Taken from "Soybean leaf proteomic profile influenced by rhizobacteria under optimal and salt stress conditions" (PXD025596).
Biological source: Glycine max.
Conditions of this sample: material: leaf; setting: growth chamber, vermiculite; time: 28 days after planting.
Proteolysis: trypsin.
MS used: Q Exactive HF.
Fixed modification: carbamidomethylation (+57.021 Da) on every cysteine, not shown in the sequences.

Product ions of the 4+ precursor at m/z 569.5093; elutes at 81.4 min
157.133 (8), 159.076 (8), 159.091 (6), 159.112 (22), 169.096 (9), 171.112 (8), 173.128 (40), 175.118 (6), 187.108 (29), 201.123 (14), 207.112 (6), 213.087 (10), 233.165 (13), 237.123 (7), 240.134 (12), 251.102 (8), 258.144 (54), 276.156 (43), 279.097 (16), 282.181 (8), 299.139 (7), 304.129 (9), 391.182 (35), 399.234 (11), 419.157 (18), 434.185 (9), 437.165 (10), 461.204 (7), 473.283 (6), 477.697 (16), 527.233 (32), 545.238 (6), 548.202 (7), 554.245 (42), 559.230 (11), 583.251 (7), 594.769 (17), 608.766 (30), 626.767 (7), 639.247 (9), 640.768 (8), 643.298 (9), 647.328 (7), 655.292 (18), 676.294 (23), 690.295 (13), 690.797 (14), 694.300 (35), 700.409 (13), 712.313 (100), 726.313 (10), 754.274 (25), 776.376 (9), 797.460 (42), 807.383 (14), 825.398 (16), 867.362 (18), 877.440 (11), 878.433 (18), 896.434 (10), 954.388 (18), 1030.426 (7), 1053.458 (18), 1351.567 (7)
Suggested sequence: VSLDDDRHDYYAIGTYDEK
Confidence: 0.65
Alternative assignments: VSLDDDRHDYYALGTYDEK (confidence 0.30)
Leucine and isoleucine cannot be told apart here.
Measured neutral mass: 2274.008 Da
Fragment matches, assuming the first: 276.156 = y2 | 391.182 = y3 | 554.245 = y4 | 655.292 = y5 | 712.313 = y6 | 825.398 = y7 | 896.434 = y8 | 187.108 = b2 | 1053.458 = b9 | 527.233 = b9++ | 608.766 = b10++ | 690.295 = b11++ | 258.144 = y2-H2O | 694.300 = y6-H2O | 807.383 = y7-H2O | 169.096 = b2-H2O | 282.181 = b3-H2O | 461.204 = b8-NH3++ | 159.112 = a2 | 159.076 = internal GT | 171.112 = internal IG | 173.128 = internal SL-CO | 201.123 = internal SL | 251.102 = internal DY-CO | 279.097 = internal DY | 437.165 = internal GTYD | 690.797 = b11++ 13C